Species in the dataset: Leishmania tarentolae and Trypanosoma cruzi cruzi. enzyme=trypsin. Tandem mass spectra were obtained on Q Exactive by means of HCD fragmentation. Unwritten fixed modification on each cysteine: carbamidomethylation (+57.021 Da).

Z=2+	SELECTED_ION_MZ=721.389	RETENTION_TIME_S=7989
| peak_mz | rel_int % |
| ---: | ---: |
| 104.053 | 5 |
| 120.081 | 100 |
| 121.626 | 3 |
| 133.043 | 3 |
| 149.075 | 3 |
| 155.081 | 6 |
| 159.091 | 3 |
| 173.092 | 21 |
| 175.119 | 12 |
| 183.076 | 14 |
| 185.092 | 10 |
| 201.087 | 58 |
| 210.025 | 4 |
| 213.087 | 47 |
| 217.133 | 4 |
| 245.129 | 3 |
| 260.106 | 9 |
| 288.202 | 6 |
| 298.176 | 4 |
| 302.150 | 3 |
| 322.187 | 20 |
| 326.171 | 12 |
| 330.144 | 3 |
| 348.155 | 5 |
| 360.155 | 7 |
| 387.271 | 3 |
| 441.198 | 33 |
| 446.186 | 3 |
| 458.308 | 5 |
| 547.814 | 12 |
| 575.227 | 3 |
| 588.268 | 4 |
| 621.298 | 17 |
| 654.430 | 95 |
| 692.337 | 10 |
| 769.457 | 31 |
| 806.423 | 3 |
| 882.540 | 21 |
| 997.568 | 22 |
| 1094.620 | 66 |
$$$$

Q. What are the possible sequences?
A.
1. EAFPDIDPVAVLR 99%

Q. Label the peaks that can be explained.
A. 175.119 (y1); 288.202 (y2); 387.271 (y3); 458.308 (y4); 654.430 (y6); 769.457 (y7); 882.540 (y8); 997.568 (y9); 1094.620 (y10); 547.814 (y10²⁺); 201.087 (b2); 348.155 (b3); 183.076 (b2-H2O); 330.144 (b3-H2O); 173.092 (a2); 185.092 (internal PD-CO); 213.087 (internal PD); 217.133 (internal FP-CO); 245.129 (internal FP); 326.171 (internal PDI); 360.155 (internal FPD); 441.198 (internal PDID); 120.081 (imm. F)

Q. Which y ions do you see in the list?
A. y1, y2, y3, y4, y6, y7, y8, y9 and y10.